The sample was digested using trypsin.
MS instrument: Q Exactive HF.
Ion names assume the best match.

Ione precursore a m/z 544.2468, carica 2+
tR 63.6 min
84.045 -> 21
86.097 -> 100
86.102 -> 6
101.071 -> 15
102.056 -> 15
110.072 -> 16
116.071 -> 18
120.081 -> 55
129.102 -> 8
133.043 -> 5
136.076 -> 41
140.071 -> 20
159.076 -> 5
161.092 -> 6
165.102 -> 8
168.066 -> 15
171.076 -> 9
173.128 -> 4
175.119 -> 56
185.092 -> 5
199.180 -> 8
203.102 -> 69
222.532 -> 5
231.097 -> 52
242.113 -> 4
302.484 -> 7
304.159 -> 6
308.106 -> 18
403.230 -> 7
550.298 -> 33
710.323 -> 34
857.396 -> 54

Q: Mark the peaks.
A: {"y1": 175.119, "y3": 403.230, "y4": 550.298, "y5": 710.323, "y6": 857.396, "b2": 231.097, "a2": 203.102, "internal FC(cam)": 308.106, "imm(E-H2O)": 84.045, "imm(L/I)": 86.097, "imm(E)": 102.056, "imm(F)": 120.081, "imm(C(cam))": 133.043}

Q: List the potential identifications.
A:
- TEFC(cam)FLDR	0.99

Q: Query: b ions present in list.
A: b2.

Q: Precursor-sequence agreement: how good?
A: Error -1.3 ppm vs. calculated m/z 544.2475.